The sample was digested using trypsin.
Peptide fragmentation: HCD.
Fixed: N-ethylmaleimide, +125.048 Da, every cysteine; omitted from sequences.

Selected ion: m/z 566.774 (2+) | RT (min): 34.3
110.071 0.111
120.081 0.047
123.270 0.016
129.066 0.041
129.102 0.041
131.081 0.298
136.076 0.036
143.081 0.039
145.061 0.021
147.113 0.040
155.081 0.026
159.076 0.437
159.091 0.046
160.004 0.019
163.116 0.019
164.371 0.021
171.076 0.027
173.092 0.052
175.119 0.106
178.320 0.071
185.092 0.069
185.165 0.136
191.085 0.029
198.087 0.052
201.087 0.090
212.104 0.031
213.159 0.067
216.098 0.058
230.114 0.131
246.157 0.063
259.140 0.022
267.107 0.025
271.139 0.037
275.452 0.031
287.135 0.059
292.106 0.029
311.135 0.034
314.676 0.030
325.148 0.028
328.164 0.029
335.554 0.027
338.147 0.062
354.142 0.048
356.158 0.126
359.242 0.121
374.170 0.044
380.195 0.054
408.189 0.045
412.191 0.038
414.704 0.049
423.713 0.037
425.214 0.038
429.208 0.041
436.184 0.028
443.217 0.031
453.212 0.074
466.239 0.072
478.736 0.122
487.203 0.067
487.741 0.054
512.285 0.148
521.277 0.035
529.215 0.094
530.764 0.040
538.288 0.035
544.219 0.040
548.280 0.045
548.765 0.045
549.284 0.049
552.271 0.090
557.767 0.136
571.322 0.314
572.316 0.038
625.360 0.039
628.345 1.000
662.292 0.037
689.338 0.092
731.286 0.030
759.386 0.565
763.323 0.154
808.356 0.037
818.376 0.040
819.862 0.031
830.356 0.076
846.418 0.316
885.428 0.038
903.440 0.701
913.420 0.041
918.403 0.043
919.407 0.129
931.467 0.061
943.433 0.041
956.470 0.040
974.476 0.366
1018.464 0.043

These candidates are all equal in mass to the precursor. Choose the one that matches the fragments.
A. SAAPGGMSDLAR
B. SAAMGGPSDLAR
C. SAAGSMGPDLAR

SAAGSMGPDLAR (C). The b and y ion matches total 8 for A, 8 for B and 17 for C.

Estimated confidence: 99%
Explained peaks: 175.119 [y1], 246.157 [y2], 359.242 [y3], 571.322 [y5], 628.345 [y6], 314.676 [y6++], 759.386 [y7], 380.195 [y7++], 846.418 [y8], 423.713 [y8++], 903.440 [y9], 974.476 [y10], 487.741 [y10++], 159.076 [b2], 230.114 [b3], 287.135 [b4], 374.170 [b5], 414.704 [y8-H2O++], 885.428 [y9-H2O], 443.217 [y9-H2O++], 956.470 [y10-H2O], 478.736 [y10-H2O++], 212.104 [b3-H2O], 356.158 [b5-H2O], 487.203 [b6-H2O], 544.219 [b7-H2O], 131.081 [a2], 259.140 [a4], 557.767 [parent-H2O++], 129.066 [int AG], 143.081 [int AA], 145.061 [int GS], 155.081 [int GP], 198.087 [int AGS-H2O], 216.098 [int AGS]